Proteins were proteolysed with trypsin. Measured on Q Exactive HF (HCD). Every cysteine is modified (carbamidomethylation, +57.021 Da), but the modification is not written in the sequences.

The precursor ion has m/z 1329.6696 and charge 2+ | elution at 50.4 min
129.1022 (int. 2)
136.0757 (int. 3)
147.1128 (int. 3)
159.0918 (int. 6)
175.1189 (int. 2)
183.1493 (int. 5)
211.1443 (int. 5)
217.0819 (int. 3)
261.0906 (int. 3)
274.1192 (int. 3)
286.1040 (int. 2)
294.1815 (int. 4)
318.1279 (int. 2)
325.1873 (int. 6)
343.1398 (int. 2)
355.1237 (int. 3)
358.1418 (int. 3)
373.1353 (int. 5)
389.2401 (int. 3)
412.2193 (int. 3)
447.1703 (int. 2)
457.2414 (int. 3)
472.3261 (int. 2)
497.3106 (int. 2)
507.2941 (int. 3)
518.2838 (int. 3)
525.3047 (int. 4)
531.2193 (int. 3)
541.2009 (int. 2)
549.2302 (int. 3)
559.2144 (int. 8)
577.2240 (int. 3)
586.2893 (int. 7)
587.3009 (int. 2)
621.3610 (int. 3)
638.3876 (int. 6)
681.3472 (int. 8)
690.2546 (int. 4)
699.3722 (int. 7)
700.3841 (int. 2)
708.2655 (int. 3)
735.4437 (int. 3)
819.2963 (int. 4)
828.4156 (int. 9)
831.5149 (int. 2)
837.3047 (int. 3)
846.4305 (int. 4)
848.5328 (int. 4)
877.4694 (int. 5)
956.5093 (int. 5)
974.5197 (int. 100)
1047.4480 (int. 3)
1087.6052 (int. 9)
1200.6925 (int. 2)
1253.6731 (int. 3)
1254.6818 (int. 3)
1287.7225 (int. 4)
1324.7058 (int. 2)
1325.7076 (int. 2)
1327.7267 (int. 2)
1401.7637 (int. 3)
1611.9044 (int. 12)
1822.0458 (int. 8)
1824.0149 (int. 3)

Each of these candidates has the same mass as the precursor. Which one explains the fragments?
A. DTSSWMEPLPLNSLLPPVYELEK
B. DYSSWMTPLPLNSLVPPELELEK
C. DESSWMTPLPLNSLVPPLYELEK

Choice A (DTSSWMEPLPLNSLLPPVYELEK). Matches among the b and y ions: 17 for A, 3 for B and 12 for C.

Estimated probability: 0.99
Fragment assignments: 129.1022 [y1-H2O]; 136.0757 [imm. Y]; 147.1128 [y1]; 159.0918 [imm. W]; 183.1493 [internal PL-CO]; 211.1443 [internal PL]; 217.0819 [b2]; 261.0906 [internal ME]; 274.1192 [internal SW]; 286.1040 [b3-H2O]; 294.1815 [internal PPV]; 318.1279 [internal WM]; 325.1873 [internal PLN]; 358.1418 [internal MEP]; 373.1353 [b4-H2O]; 389.2401 [y3]; 412.2193 [internal PLNS]; 447.1703 [internal WME]; 518.2838 [y4]; 525.3047 [internal PLNSL]; 549.2302 [a5]; 559.2144 [b5-H2O]; 577.2240 [b5]; 586.2893 [internal PPVYE]; 638.3876 [internal PLNSLL]; 681.3472 [y5]; 690.2546 [b6-H2O]; 699.3722 [internal PPVYEL]; 708.2655 [b6]; 819.2963 [b7-H2O]; 837.3047 [b7]; 877.4694 [y7]; 956.5093 [y8-H2O]; 974.5197 [y8]; 1047.4480 [b9]; 1087.6052 [y9]; 1200.6925 [y10]; 1287.7225 [y11]; 1401.7637 [y12]; 1611.9044 [y14]; 1822.0458 [y16]